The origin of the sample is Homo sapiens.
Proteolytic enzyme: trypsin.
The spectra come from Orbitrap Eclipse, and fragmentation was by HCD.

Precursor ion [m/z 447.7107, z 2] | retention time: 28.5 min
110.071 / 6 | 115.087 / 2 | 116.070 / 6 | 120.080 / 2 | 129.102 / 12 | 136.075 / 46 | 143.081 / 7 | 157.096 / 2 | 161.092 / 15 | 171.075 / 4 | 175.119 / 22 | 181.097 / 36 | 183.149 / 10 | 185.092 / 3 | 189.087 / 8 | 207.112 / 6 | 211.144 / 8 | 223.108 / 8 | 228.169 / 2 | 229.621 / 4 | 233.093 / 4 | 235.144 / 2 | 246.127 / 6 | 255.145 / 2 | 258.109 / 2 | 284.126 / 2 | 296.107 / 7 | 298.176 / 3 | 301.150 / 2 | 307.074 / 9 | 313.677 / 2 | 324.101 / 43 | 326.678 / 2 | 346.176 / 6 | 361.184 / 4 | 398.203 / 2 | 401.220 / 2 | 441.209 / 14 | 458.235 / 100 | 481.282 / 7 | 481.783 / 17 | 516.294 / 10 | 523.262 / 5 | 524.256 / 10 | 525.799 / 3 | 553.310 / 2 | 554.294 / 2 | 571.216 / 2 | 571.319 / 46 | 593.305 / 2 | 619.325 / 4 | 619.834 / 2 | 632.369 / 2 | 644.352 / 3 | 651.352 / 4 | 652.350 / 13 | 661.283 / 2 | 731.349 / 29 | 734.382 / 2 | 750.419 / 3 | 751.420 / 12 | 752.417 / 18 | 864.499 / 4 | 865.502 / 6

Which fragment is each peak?
y1: 175.119
y3: 361.184
y4: 458.235
y4++: 229.621
y5: 571.319
y6: 731.349
b2: 324.101
y4-NH3: 441.209
y5-H2O: 553.310
y5-NH3: 554.294
a2: 296.107
internal IP-CO: 183.149
internal IP: 211.144
internal PGE: 284.126
immonium Y: 136.075

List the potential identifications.
YC[Carbamidomethyl]IPGER (high)

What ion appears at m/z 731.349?
m/z 731.349 is labelled y6, which refers to the last 6 residues (CIPGER), charge 1+.

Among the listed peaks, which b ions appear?
b2.

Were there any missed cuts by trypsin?
It has none.